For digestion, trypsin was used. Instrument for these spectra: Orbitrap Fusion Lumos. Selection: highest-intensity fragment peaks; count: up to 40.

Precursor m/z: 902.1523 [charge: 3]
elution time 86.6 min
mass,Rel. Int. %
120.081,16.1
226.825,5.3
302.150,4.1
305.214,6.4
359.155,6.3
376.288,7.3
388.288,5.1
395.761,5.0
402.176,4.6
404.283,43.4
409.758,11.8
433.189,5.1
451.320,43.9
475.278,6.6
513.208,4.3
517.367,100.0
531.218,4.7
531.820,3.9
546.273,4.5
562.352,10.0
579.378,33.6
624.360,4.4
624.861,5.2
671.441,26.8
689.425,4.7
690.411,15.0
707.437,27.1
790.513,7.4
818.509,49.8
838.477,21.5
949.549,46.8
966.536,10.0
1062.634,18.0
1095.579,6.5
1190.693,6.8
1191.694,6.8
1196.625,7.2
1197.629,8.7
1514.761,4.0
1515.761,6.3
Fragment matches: {"451.320": "y1", "579.378": "y2", "707.437": "y3", "838.477": "y4", "966.536": "y5", "1095.579": "y6", "1196.625": "y7", "1514.761": "y11", "404.283": "b1", "517.367": "b2", "671.441": "b4", "818.509": "b5", "949.549": "b6", "1062.634": "b7", "1190.693": "b8", "562.352": "y2-NH3", "689.425": "y3-H2O", "690.411": "y3-NH3", "376.288": "a1", "790.513": "a5", "302.150": "internal PGF", "359.155": "internal TEQ", "433.189": "internal PGFM", "546.273": "internal PGFMI", "120.081": "imm F", "305.214": "cleaved tag", "1191.694": "b8 M+1", "1197.629": "y7 M+1", "1515.761": "y11 M+1"}
Top candidate: [+304.2071]-VIPGFMIQGGGFTEQMQQK[+304.2071]
Posterior probability: 99%
Theoretical neutral mass: 2703.4374 Da
Bonds covered: 14 of 18
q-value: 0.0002
Precursor neutral mass: 2703.435 Da